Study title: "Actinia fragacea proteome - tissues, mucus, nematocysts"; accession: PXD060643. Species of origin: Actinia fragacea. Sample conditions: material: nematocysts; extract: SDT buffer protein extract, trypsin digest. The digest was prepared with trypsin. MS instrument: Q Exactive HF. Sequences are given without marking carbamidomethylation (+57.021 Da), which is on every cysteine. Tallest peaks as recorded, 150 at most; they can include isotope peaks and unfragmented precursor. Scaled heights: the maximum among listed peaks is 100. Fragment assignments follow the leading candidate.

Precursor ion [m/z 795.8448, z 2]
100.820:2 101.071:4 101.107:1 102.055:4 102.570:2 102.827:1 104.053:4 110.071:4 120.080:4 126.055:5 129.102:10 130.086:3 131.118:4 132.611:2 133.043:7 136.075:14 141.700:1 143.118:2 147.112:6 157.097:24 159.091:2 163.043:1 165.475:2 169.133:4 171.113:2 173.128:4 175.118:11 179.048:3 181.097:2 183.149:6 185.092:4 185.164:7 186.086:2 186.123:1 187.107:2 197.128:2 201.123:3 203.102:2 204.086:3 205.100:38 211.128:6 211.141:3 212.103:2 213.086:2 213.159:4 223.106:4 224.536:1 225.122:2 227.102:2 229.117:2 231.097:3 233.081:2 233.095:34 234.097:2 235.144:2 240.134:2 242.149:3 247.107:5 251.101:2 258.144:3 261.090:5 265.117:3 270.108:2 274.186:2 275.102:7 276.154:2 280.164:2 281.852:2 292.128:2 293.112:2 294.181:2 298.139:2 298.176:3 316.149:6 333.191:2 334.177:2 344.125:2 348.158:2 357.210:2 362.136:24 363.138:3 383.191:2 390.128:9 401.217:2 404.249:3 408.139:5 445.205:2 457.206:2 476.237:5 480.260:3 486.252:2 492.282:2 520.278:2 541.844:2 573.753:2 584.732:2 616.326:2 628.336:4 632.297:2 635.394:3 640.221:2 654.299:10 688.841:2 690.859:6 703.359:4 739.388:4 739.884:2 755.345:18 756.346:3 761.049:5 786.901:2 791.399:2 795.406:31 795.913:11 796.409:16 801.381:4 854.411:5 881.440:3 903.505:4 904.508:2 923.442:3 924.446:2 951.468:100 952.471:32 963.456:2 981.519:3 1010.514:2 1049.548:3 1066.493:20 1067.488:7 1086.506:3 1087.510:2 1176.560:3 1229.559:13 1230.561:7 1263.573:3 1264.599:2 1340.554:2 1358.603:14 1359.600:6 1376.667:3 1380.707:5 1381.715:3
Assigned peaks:
| m/z | ion |
|---|---|
| 175.118 | y1+ |
| 274.186 | y2+ |
| 654.299 | y5+ |
| 755.345 | y6+ |
| 854.411 | y7+ |
| 951.468 | y8+ |
| 476.237 | y8++ |
| 1066.493 | y9+ |
| 1229.559 | y10+ |
| 1358.603 | y11+ |
| 233.095 | b2+ |
| 362.136 | b3+ |
| 640.221 | b5+ |
| 344.125 | b3-H2O+ |
| 205.100 | a2+ |
| 169.133 | PV-CO internal |
| 173.128 | VT-CO internal |
| 185.092 | DP-CO internal |
| 197.128 | PV internal |
| 201.123 | VT internal |
| 213.086 | DP internal |
| 240.134 | VTG-H2O internal |
| 258.144 | VTG internal |
| 261.090 | ME internal |
| 265.117 | EY-CO internal |
| 275.102 | EY-H2O internal |
| 280.164 | PVT-H2O internal |
| 293.112 | EY internal |
| 298.176 | PVT internal |
| 390.128 | EYD-H2O internal |
| 408.139 | EYD internal |
| 102.055 | imm. E |
| 104.053 | imm. M |
| 133.043 | imm. C(cam) |
| 136.075 | imm. Y |
| 234.097 | b2+ 13C |
| 363.138 | b3+ 13C |
| 756.346 | y6+ 13C |
| 952.471 | y8+ 13C |
| 1067.488 | y9+ 13C |
| 1230.561 | y10+ 13C |
| 1359.600 | y11+ 13C |
First choice: TMEYDPVTGCYVR
Estimated confidence: 90%
Formula: C68H103N17O23S2
Precursor mass error: -6.5 ppm
Explained intensity: 56%
Bond coverage: 9 of 12
Protein match: Trichohyalin-like isoform X1 (LOC116302387, A0A6P8IMB6)
Position in protein: 275-287
Order not shown by the fragments: T1-M2, G9-Y11